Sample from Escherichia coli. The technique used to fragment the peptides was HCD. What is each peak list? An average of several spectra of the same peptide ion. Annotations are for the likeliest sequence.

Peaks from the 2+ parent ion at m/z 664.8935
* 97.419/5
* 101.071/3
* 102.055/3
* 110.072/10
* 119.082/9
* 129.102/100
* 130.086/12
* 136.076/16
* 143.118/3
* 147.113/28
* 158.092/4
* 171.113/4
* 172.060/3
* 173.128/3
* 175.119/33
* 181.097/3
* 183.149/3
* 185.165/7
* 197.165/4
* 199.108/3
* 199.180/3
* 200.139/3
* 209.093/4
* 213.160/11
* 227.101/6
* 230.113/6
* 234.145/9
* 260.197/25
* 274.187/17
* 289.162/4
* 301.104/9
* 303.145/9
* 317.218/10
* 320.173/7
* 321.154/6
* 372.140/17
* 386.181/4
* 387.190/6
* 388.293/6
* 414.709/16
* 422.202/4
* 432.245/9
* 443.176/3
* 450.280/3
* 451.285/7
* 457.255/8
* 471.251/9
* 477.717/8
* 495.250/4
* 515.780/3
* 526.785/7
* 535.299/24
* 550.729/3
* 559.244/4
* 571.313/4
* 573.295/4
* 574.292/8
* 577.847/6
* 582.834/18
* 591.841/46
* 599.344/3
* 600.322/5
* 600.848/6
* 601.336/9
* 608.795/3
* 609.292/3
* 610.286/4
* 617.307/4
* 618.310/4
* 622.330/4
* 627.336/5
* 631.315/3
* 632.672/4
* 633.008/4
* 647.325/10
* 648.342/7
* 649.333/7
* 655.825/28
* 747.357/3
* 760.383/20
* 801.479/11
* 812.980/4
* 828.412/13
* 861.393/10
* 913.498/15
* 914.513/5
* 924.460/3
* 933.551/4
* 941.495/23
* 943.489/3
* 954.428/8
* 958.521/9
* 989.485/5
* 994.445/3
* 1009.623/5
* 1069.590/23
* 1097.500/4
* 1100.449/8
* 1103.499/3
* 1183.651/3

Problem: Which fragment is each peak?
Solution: 147.113 = y1 +K, 260.197 = y2 +L, 388.293 = y3 +K, 1009.623 = y9, 320.173 = b2 +YR, 627.336 = b5 +HGI, 828.412 = b7 +SN, 414.709 = b7^2, 941.495 = b8 +L, 471.251 = b8^2, 1069.590 = b9 +K, 535.299 = b9^2, 591.841 = b10^2 +L, 129.102 = y1-H2O, 130.086 = y1-NH3, 303.145 = b2-NH3, 526.785 = b9-NH3^2, 582.834 = b10-H2O^2, 599.344 = a5, 913.498 = a8, 110.072 = imm. H, 136.076 = imm. Y, 914.513 = a8+i

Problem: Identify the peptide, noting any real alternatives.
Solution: YRHGISNLKLK (0.99)

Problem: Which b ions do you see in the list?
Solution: b2, b5, b7, b8, b9 and b10.

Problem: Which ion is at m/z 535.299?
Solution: mz=535.299; ion=b9^2; description=the first 9 residues (YRHGISNLK), charge 2+